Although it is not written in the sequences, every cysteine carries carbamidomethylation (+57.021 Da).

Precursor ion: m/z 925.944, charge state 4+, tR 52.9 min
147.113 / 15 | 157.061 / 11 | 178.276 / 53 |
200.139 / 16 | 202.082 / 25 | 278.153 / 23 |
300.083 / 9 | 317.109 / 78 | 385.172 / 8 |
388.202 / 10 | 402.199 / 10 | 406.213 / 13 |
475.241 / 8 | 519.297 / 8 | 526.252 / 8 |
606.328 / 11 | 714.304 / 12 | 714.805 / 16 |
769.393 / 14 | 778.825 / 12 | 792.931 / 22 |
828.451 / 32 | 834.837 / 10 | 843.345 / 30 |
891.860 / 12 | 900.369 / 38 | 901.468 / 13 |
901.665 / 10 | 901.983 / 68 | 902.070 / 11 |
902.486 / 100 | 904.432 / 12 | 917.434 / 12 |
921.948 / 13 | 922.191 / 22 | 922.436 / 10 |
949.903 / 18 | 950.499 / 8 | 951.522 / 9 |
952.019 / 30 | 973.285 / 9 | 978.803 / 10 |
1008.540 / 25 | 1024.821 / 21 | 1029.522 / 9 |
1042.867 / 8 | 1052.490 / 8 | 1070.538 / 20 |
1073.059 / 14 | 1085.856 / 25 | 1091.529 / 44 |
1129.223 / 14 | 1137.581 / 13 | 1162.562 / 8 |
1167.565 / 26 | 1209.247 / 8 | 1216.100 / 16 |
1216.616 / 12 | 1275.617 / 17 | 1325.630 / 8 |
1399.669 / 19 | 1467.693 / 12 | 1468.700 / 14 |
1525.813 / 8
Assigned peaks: 147.113 y1 | 278.153 y2 | 406.213 y3 | 519.297 y4 | 606.328 y5 | 769.393 y6 | 792.931 y14(2+) | 828.451 y15(2+) | 901.983 y16(2+) | 951.522 y17(2+) | 1008.540 y18(2+) | 1073.059 y19(2+) | 1137.581 y20(2+) | 1325.630 y23(2+) | 1467.693 y25(2+) | 978.803 y25(3+) | 202.082 b2 | 317.109 b3 | 904.432 b8 | 526.252 b9(2+) | 714.304 b12(2+) | 778.825 b13(2+) | 843.345 b14(2+) | 900.369 b15(2+) | 949.903 b16(2+) | 388.202 y3-H2O | 300.083 b3-NH3 | 834.837 b14-NH3(2+) | 891.860 b15-NH3(2+) | 475.241 internal SIHH | 714.805 b12(2+)+i | 902.486 y16(2+)+i
Candidate: SNDISIHHFTCDEENVFAAVGRGLYVYSLQMK (firm)
Mods: only the fixed ones
Chemical formula: C163H246N44O51S2
Bonds covered: 18 of 31
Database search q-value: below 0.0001
Source protein: WD repeat-containing protein 41 (WDR41, Q9HAD4)
Position in protein: 281-312
Precursor neutral mass: 3699.747 Da
Order not fixed by the main ion series: S1-N2, I4-H7, T10-D12, A19-V26

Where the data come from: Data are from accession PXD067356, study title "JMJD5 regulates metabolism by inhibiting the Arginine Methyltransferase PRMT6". Organisms in this study: Homo sapiens and Mus musculus. PAC digest on HILIC beads (KingFisher) with trypsin; nanoLC on 25 cm Aurora C18 column, 70 min gradient; Orbitrap Fusion Lumos, DIA mode (45 windows). Recorded for this sample: genotype: JMJD5 wild type. Digested with trypsin. These are HCD spectra acquired on Orbitrap Fusion Lumos.